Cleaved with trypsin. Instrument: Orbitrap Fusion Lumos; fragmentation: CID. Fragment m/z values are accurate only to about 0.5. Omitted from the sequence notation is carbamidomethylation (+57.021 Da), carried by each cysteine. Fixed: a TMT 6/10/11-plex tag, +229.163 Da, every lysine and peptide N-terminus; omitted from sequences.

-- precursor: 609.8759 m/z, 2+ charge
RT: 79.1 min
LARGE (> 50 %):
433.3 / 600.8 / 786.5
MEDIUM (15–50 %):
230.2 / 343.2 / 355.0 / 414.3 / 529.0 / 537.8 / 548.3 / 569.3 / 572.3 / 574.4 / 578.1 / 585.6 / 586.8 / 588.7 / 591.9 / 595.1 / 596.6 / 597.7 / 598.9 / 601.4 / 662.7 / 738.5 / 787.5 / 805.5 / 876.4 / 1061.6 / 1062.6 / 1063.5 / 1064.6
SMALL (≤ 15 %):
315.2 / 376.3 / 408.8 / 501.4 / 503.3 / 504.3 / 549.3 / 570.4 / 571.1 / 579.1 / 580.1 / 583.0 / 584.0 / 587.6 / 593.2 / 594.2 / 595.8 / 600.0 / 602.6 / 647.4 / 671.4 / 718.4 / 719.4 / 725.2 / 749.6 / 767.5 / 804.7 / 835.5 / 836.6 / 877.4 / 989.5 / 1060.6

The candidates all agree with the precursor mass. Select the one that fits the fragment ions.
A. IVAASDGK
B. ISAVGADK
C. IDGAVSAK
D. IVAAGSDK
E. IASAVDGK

Answer: E
b and y ion matches: 8 for A, 6 for B, 4 for C, 5 for D and 13 for E.

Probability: 99%
Assigned peaks: y1 at 376.3; y2 at 433.3; y3 at 548.3; y4 at 647.4; y5 at 718.4; y6 at 805.5; y7 at 876.4; b1 at 343.2; b2 at 414.3; b3 at 501.4; b4 at 572.3; b5 at 671.4; b6 at 786.5; a1 at 315.2; p-H2O++ at 600.8; y3 M+1 at 549.3; y7 M+1 at 877.4